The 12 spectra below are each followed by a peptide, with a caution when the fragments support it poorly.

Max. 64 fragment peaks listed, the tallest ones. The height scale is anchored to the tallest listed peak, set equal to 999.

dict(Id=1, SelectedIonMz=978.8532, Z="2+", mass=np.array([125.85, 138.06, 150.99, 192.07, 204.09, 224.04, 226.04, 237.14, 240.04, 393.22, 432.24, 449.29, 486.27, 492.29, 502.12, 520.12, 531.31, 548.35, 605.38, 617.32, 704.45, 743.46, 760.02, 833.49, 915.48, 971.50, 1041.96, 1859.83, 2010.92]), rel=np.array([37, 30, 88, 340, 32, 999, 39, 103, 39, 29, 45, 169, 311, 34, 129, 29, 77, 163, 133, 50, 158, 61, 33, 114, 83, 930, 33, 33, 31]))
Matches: none found
Neutral mass: 1955.692 Da

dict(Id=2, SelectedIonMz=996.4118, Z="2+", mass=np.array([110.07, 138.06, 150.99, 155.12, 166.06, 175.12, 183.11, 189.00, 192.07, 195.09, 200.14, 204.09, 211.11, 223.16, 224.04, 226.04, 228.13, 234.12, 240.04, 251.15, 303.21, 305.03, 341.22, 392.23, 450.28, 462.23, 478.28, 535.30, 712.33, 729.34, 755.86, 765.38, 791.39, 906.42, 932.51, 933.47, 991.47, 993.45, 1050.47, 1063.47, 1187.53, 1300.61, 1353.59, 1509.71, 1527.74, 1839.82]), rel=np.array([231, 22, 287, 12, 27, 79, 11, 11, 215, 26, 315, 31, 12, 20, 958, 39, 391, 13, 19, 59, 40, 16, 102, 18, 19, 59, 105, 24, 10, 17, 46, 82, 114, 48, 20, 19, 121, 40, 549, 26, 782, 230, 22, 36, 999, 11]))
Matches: none found
Neutral mass: 1990.809 Da

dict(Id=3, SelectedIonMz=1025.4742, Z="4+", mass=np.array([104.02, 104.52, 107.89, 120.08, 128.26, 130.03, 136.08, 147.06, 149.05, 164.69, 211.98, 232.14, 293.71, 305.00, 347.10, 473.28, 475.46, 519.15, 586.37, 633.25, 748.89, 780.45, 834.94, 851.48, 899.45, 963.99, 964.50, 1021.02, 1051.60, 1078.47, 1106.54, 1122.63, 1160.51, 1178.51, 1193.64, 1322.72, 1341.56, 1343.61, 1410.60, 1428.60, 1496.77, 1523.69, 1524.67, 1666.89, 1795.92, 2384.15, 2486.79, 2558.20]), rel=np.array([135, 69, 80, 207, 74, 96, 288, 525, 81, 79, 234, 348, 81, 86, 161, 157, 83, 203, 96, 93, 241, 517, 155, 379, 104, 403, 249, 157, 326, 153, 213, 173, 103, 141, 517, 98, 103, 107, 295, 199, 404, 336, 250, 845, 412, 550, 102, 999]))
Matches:
#1 DSFNVVDHYTYSIC[+71.0371]GDGDLMEGISSEAASLAGHLQLGR (0.90)
Organism: Bacillus subtilis
Neutral mass: 4097.868 Da
Assignments:
- 120.08: immonium F
- 136.08: immonium Y
- 232.14: y_2
- 347.10: internal-C[+71.0371]GD
- 473.28: y_4
- 586.37: y_5
- 748.89: y_15 2+
- 780.45: y_7
- 851.48: y_8
- 963.99: y_19 2+
- 1051.60: y_10
- 1106.54: y_22 2+
- 1122.63: y_11
- 1160.51: b_10-H2O
- 1178.51: b_10
- 1322.72: y_13
- 1341.56: b_11
- 1410.60: b_12-H2O
- 1428.60: b_12
- 1496.77: y_15
- 1523.69: b_13-H2O
- 1666.89: y_17
- 1795.92: y_18
- 2384.15: y_24
- 2558.20: y_25

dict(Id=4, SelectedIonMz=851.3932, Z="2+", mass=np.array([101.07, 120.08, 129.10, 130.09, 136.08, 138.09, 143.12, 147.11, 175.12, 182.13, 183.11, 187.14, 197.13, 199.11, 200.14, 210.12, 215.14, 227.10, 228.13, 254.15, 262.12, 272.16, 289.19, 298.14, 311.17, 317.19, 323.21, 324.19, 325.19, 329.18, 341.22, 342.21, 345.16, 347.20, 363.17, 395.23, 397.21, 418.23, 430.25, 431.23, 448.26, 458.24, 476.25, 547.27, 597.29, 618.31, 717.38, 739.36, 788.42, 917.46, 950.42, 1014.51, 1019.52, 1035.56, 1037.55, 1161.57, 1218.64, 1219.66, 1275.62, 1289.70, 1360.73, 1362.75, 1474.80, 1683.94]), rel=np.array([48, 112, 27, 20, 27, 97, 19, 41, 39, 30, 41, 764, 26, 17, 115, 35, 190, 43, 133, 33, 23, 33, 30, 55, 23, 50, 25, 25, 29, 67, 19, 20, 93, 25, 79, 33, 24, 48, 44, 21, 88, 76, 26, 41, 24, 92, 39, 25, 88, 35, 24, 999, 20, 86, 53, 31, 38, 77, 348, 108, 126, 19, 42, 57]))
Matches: not identified
Neutral mass: 1700.772 Da

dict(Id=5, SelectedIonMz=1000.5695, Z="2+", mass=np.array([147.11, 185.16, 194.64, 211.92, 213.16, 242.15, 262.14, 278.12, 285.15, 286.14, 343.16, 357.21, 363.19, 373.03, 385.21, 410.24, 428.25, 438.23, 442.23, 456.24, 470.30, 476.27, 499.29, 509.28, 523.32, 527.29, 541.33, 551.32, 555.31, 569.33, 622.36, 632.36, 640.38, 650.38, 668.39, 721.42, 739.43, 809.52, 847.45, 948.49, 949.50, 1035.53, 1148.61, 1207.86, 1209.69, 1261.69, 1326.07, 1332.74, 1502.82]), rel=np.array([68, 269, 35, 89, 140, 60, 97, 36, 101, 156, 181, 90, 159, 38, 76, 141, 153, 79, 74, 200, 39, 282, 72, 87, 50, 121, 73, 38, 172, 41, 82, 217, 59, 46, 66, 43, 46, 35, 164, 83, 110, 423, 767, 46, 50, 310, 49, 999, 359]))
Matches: no reliable match
Neutral mass: 1999.124 Da

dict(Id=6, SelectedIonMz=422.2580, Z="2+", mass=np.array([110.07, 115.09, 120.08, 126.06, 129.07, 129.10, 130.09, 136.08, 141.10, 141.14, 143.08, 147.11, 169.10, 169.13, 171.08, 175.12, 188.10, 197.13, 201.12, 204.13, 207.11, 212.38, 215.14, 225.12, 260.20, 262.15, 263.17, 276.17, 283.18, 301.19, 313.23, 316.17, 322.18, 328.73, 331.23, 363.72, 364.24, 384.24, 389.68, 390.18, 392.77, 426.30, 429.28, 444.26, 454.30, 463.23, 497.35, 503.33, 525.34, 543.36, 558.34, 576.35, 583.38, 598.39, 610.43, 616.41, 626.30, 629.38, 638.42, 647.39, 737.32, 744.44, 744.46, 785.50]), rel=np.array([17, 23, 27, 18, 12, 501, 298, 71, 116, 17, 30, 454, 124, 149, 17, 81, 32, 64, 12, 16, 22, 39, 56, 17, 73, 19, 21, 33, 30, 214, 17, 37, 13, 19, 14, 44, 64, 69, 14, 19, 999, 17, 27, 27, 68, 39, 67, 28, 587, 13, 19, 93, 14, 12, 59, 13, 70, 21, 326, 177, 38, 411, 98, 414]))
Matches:
#1 VPAFKPGK (0.99)
Bond coverage: 7 of 7
Organism: Bacillus subtilis
Neutral mass: 842.501 Da
Assignments:
- 120.08: immonium F
- 129.10: y_1-H2O
- 130.09: y_1-NH3
- 147.11: y_1
- 169.13: a_2
- 197.13: b_2
- 204.13: y_2
- 283.18: y_3-H2O
- 301.19: y_3
- 316.17: internal-PAF
- 429.28: y_4
- 444.26: internal-PAFK
- 576.35: y_5
- 647.39: y_6
- 744.44: y_7

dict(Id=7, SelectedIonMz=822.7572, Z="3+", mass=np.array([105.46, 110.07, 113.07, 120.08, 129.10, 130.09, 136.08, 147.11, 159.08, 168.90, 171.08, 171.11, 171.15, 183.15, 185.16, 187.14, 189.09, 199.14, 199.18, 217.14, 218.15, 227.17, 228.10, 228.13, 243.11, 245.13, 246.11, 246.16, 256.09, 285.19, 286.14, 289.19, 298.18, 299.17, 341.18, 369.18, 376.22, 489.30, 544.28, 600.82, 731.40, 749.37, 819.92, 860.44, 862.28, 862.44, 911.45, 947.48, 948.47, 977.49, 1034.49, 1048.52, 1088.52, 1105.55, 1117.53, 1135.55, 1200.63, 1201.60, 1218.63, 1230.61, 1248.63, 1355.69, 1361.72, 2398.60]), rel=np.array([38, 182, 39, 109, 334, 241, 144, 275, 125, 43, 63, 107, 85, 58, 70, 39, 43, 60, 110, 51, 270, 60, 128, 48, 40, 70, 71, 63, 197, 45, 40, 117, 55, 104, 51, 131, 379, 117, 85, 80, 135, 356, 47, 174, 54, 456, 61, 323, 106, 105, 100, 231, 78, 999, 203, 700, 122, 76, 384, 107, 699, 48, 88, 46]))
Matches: no peptide assigned
Neutral mass: 2465.250 Da

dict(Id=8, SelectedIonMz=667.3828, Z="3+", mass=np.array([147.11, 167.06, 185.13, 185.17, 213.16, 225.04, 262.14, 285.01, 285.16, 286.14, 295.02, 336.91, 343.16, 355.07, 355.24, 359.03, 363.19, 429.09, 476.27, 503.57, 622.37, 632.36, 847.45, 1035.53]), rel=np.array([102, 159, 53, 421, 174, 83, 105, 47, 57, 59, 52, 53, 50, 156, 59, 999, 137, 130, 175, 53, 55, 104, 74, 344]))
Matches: not identified
Neutral mass: 1999.127 Da

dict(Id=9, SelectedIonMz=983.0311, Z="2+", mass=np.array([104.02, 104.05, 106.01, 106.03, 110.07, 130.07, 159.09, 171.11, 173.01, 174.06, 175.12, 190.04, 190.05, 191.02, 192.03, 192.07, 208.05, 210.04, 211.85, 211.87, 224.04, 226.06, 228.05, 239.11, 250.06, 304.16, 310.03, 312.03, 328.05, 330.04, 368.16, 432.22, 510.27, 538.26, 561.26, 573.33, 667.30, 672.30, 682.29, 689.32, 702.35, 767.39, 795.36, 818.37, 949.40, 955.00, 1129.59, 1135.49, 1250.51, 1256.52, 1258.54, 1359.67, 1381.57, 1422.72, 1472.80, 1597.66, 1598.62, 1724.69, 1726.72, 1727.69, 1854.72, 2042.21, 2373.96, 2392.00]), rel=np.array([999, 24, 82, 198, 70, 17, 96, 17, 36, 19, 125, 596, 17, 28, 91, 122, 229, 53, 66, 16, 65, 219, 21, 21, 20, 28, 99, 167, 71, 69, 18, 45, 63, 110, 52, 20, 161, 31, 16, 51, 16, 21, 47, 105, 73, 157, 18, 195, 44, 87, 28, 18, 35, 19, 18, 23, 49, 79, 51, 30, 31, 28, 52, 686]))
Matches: no reliable match
Neutral mass: 1964.048 Da

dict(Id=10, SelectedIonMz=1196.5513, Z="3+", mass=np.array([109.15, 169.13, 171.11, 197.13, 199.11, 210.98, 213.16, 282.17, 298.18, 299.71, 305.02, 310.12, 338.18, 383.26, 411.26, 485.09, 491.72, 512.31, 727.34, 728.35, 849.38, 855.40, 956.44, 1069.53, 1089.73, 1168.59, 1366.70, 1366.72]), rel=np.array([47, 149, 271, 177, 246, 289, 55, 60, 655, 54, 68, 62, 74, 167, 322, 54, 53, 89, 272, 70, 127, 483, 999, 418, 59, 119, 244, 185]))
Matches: not identified
Neutral mass: 3586.632 Da

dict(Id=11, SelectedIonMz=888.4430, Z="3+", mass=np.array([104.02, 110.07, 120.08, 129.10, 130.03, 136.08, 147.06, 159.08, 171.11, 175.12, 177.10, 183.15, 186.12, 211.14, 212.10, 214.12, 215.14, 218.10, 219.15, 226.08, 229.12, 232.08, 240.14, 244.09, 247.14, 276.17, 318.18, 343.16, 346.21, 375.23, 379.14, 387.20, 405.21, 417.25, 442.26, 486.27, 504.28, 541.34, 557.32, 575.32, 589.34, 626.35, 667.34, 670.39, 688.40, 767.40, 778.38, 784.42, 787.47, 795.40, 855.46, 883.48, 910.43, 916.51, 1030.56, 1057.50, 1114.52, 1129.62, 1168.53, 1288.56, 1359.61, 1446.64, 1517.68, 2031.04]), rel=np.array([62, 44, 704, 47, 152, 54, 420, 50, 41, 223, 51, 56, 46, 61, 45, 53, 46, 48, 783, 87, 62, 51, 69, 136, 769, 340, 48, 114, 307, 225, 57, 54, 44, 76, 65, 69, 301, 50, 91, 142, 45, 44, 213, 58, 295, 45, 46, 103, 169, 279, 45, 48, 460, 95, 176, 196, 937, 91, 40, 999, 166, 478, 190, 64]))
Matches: no confident match
Neutral mass: 2662.307 Da

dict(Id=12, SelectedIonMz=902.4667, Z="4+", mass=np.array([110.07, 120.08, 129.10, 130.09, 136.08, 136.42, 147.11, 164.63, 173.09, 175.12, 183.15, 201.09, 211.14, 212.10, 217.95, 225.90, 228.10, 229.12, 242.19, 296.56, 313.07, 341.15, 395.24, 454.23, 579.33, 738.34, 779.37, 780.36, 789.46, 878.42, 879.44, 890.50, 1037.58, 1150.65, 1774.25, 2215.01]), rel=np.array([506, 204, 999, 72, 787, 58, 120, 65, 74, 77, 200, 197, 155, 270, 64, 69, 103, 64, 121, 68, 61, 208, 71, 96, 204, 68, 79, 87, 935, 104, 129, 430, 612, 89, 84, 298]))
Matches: unidentified
Neutral mass: 3605.838 Da

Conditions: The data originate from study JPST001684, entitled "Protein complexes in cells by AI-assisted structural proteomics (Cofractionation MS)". The sample originates from Bacillus subtilis subsp. subtilis str. 168. enzyme=trypsin. The data come from Q Exactive.